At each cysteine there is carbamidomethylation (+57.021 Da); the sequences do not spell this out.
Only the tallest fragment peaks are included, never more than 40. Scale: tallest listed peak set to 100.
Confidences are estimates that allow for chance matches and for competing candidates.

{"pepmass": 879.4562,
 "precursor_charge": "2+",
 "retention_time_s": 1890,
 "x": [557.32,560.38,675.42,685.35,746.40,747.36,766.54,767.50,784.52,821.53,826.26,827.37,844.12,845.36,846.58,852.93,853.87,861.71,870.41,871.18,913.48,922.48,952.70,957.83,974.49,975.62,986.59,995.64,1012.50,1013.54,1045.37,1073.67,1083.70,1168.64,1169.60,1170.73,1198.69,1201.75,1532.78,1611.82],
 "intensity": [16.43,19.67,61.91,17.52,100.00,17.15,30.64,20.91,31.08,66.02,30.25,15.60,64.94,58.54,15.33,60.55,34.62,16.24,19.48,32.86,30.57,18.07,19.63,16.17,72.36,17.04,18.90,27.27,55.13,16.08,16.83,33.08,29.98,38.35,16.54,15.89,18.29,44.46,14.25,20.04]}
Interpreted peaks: 560.38 -> y4 | 675.42 -> y5 | 746.40 -> y6 | 974.49 -> y8 | 1073.67 -> y9 | 1201.75 -> y10 | 557.32 -> b5 | 685.35 -> b6 | 784.52 -> b7 | 913.48 -> b8 | 1012.50 -> b9 | 1083.70 -> b10 | 1198.69 -> b11 | 1611.82 -> b14 | 995.64 -> b9-NH3 | 766.54 -> y13^2+ or b7-H2O | 870.41 -> prec-H2O^2+ | 747.36 -> y6 M+1 | 975.62 -> y8 M+1 | 1013.54 -> b9 M+1
Likeliest peptide: IINSEQVEVADNWLK
Estimated confidence: 0.99
Modified residues: none
Precursor mass error: -1.0 ppm
Matched intensity: 53%
Cleavages seen: 8 of 14
Protein's organism: Eubacterium limosum
Measured neutral mass: 1756.898 Da
Order taken from the database: I1-E5, N12-L14

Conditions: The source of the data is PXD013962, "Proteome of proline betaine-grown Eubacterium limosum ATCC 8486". The sample originates from Eubacterium limosum. Conditions of this sample: strain: ATCC 8486; material: cells; medium: defined medium with 50 mM proline betaine; treatment: growth substrate proline betaine. Digested with trypsin. For these measurements the instrument was Orbitrap Fusion. The fragment scans are low resolution (about ±0.5 m/z).